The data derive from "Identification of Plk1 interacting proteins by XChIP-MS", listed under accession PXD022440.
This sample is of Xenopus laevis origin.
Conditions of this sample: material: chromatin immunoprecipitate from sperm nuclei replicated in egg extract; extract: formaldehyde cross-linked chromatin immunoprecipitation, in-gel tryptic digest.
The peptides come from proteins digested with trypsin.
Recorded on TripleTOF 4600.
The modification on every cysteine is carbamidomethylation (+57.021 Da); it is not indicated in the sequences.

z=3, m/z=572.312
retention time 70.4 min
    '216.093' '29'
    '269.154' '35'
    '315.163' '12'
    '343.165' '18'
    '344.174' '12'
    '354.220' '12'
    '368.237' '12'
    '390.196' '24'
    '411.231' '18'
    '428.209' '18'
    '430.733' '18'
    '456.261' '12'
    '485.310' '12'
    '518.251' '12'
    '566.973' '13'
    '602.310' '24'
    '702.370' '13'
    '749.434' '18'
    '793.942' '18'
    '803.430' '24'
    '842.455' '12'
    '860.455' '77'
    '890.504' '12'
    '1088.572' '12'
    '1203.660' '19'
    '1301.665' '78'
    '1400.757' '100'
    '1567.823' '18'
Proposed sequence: GASVVVNDLGGDIKGEGK - probable
Mods: none
Molecular formula: C72H123N21O27
Explained intensity: 58%
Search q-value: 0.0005
Neutral mass: 1713.914 Da
Interpreted peaks: y4 (390.196), y8 (803.430), y9 (860.455), y9(2+) (430.733), y11 (1088.572), y13 (1301.665), y14 (1400.757), y16(2+) (793.942), b4 (315.163), y9-H2O (842.455), internal NDL (343.165)